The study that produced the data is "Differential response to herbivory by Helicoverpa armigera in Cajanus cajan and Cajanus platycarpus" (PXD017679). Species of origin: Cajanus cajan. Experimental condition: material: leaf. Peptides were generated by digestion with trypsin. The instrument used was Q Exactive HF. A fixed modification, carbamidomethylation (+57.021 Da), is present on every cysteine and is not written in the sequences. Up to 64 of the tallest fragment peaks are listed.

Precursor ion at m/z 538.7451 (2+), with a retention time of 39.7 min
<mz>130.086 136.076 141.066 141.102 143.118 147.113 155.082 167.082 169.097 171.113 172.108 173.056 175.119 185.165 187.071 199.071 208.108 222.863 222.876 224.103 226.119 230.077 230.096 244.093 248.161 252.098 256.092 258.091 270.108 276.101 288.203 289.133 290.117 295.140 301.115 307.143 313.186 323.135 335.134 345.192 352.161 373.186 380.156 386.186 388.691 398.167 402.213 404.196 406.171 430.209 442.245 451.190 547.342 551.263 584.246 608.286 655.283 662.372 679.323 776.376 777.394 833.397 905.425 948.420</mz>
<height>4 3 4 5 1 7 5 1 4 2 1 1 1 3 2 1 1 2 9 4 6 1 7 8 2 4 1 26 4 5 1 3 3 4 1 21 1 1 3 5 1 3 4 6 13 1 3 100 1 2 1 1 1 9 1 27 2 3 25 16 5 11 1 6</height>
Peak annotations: 147.113 (y1 +K) | 307.143 (y2 +C) | 404.196 (y3 +P) | 551.263 (y4 +F) | 608.286 (y5 +G) | 679.323 (y6 +A) | 776.376 (y7 +P) | 388.691 (y7²⁺) | 833.397 (y8 +G) | 948.420 (y9 +D) | 244.093 (b3 +GAD) | 301.115 (b4 +G) | 398.167 (b5 +P) | 130.086 (y1-NH3) | 289.133 (y2-H2O) | 290.117 (y2-NH3) | 386.186 (y3-H2O) | 380.156 (b5-H2O) | 451.190 (b6-H2O) | 655.283 (b8-H2O) | 141.102 (internal PA-CO) | 155.082 (internal GP) | 169.097 (internal PA) | 173.056 (internal DG) | 187.071 (internal AD) | 226.119 (internal GPA) | 230.096 (internal PC-CO) | 258.091 (internal PC) | 270.108 (internal DGP) | 373.186 (internal PAGF)
Top candidate: GADGPAGFPCK
Confidence: confident, 99%
Mods: only the fixed ones
Theoretical neutral mass: 1075.4757 Da
Share of listed intensity explained: 80%
Bonds covered: 9 of 10
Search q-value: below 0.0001
Neutral mass: 1075.476 Da
Order not shown by the fragments: G1-A2